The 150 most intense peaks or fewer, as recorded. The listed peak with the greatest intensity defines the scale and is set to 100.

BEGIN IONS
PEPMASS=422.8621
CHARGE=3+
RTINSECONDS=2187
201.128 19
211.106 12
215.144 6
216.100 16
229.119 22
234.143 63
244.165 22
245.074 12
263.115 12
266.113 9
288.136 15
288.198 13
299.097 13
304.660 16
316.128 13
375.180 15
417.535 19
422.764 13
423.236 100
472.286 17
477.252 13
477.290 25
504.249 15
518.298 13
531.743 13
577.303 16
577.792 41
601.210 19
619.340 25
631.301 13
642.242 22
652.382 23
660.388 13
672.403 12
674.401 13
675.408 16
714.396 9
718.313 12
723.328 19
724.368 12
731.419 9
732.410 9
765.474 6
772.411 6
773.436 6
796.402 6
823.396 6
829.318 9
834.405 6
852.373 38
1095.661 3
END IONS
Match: WEVEDMKDSK, confident
Intensity explained: 20% | Bonds covered: 5 of 9 | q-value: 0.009 | Measured neutral mass: 1265.564 Da | Order taken from the database: W1-E2, M6-D8, S9-K10
Labelled peaks:
234.143 y2
304.660 y5^2
723.328 y6
852.373 y7
316.128 b2
531.743 y9-H2O^2
288.136 a2

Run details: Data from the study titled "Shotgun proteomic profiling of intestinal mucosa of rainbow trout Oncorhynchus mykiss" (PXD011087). Derived from Oncorhynchus mykiss. The sample: material: posterior intestinal mucosa; treatment: Yersinia ruckeri biotype 1 (CSF007-82) bath exposure; time: 3 days post exposure; extract: FASP tryptic digest. The protein sample was treated with trypsin for digestion. Recorded on TripleTOF 5600.